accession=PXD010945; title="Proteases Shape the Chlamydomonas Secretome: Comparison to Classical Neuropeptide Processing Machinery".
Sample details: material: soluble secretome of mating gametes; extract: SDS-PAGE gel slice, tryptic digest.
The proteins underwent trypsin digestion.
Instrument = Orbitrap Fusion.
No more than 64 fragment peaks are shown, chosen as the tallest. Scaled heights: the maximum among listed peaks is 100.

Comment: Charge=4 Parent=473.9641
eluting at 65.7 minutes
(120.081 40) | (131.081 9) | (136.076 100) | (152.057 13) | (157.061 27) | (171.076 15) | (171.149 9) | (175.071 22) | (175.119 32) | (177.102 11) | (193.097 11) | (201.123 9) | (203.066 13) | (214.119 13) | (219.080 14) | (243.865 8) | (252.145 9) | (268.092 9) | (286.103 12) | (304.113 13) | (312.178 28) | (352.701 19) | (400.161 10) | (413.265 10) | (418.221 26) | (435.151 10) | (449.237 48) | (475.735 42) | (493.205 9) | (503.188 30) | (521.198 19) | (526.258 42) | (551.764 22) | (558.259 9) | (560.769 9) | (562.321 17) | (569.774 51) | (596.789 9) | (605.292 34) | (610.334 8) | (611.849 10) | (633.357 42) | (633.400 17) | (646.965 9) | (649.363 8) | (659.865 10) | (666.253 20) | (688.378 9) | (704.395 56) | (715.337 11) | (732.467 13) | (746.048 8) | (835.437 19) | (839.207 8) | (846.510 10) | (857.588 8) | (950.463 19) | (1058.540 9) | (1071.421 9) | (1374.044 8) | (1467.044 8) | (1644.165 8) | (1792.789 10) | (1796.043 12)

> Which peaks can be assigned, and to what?
175.119 → y1 +R
312.178 → y2 +H
449.237 → y3 +H
562.321 → y4 +L
633.357 → y5 +A
704.395 → y6 +A
352.701 → y6++
835.437 → y7 +M
418.221 → y7++
950.463 → y8 +D
475.735 → y8++
526.258 → y9++ +T
569.774 → y10++ +S
605.292 → y11++ +A
715.337 → y13++ +GY
203.066 → b2 +SD
521.198 → b6
560.769 → y10-H2O++
503.188 → b6-H2O
666.253 → b7-H2O
175.071 → a2
493.205 → a6
286.103 → internal STD-H2O
304.113 → internal STD
435.151 → internal STDM
120.081 → F immonium
136.076 → Y immonium

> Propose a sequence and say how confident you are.
SDGGFGYASTDMAALHHR
Confidence: 99%
Competing matches: none found

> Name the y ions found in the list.
y1, y2, y3, y4, y5, y6, y7, y8, y9, y10, y11 and y13.